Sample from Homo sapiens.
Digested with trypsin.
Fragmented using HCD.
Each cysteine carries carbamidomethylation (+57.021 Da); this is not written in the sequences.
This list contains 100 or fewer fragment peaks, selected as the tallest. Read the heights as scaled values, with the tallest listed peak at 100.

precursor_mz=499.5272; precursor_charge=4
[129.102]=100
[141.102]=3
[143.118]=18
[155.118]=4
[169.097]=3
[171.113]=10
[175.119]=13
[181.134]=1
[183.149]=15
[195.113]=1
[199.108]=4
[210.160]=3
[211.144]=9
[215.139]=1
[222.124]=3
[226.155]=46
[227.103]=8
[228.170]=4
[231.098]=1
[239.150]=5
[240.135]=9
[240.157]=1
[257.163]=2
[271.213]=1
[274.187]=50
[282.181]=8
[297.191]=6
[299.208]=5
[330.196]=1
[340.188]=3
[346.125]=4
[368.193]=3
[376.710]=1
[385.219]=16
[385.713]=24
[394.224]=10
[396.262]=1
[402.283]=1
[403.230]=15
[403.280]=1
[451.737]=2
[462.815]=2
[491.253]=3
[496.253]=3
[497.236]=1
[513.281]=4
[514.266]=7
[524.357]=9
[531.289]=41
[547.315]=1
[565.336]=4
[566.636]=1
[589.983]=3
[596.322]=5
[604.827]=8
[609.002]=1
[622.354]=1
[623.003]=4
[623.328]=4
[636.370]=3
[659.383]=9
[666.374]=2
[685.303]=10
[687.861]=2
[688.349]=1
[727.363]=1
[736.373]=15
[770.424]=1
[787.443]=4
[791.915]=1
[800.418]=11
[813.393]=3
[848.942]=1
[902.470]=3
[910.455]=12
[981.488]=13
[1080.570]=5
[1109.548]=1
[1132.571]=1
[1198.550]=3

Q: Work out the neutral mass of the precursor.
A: Subtract 1.00728 from the m/z and multiply the result by 4: 1994.080 Da.

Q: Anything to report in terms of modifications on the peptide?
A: No modification to report.

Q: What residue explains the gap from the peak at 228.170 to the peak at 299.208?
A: Peak-to-peak difference 71.038; matches alanine (A), residue mass 71.037.

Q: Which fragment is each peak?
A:
  274.187 y2+
  226.155 internal-PK
  531.289 y4+
  385.713 y6-NH3++
  143.118 internal-VA-CO
  385.219 y3-H2O+
  403.230 y3+
  736.373 y12++
  175.119 y1+
  800.418 y13++
  171.113 internal-VA
  394.224 y6++
  685.303 internal-PELTED
  659.383 y5+
  211.144 b2-NH3+
  524.357 b5+
  227.103 internal-PE
  604.827 b11++
  282.181 b3-NH3+
  514.266 y4-NH3+
  297.191 internal-APK
  299.208 b3+
  596.322 b11-NH3++
  513.281 y4-H2O+
  623.328 y10++
  199.108 internal-PE-CO
  228.170 b2+
  787.443 y6+
  346.125 internal-TED
  565.336 internal-PKPEL
  623.003 y16+++
  169.097 internal-AP
  340.188 internal-PEL
  902.470 y7+
  141.102 b3-H2O++
  589.983 y15+++
  491.253 y12+++
  210.160 b2-H2O+
  451.737 y7++
  257.163 y2-NH3+
  848.942 y14++
  791.915 y13-NH3++
  1132.571 y9+
  727.363 y12-H2O++
  396.262 b4+
  231.098 internal-TE
  330.196 y5++
  215.139 internal-LT
  770.424 y6-NH3+
  547.315 b10++
  271.213 a3+

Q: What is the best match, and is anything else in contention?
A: {"KVAPKPELTEDQKQEVR": "99%"}

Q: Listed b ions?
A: b2, b3, b4, b5, b10 and b11.

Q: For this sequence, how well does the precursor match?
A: By calculation the m/z is 499.5272, which means an error of 0.0 ppm.

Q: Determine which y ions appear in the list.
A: y1, y2, y3, y4, y5, y6, y7, y9, y10, y12, y13, y14, y15 and y16.

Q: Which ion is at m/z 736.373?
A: Ion: y12++. m/z: 736.373. Corresponds to the last 12 residues (PELTEDQKQEVR), charge 2+.